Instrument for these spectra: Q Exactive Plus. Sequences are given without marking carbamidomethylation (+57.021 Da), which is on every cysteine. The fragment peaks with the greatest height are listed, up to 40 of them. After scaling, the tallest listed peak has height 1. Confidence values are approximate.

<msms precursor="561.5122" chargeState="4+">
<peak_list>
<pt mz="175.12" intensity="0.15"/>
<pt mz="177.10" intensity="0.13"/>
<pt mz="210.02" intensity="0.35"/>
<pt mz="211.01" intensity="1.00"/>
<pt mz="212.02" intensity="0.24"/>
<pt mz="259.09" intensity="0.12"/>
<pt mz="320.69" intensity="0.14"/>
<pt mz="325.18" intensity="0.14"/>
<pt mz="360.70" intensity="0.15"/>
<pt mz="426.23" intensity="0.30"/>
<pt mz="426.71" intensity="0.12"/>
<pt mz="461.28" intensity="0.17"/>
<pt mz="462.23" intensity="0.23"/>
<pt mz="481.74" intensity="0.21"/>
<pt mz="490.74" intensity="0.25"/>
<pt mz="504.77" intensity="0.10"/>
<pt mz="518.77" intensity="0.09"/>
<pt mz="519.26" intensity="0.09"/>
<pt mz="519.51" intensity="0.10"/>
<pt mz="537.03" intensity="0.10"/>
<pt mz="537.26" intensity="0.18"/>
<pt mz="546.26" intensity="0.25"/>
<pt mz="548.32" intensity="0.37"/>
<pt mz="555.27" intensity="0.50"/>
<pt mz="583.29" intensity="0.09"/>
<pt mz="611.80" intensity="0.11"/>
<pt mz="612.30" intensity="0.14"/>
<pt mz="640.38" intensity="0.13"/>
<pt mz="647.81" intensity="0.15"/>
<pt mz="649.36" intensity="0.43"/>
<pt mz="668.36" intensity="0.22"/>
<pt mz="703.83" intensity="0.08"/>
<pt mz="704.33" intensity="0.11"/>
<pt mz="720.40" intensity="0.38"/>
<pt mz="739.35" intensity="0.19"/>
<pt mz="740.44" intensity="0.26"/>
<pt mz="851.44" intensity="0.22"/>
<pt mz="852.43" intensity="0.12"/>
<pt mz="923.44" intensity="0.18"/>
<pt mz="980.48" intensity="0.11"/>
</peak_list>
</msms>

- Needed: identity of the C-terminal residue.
  Arginine, i.e. R.

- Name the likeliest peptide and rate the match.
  {"APKEELAS(+79.97)DLEEMATSSAKR": 0.99}

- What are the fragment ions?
  - 175.12: y1
- 259.09: int(EE)
- 325.18: y6^2
- 360.70: y7^2
- 461.28: y4
- 462.23: b9-H3PO4^2
- 481.74: y9-H2O^2
- 490.74: y9^2
- 518.77: b10-H3PO4^2
- 537.26: b5-H2O
- 546.26: y10-H2O^2
- 548.32: y5
- 583.29: b11-H3PO4^2
- 611.80: y11^2
- 612.30: y11^2 iso1
- 647.81: b12-H3PO4^2
- 649.36: y6
- 668.36: b6
- 703.83: y13-H3PO4^2
- 704.33: y13-H3PO4^2 iso1
- 720.40: y7
- 739.35: y14-H3PO4^2
- 851.44: y8
- 923.44: b9-H3PO4
- 980.48: y9

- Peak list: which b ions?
  b6.

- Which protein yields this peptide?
  Nucleolar protein 56 (Nop56, Q9D6Z1), residues 506 to 525.

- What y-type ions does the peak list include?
  y1, y4, y5, y6, y7, y8, y9 and y11.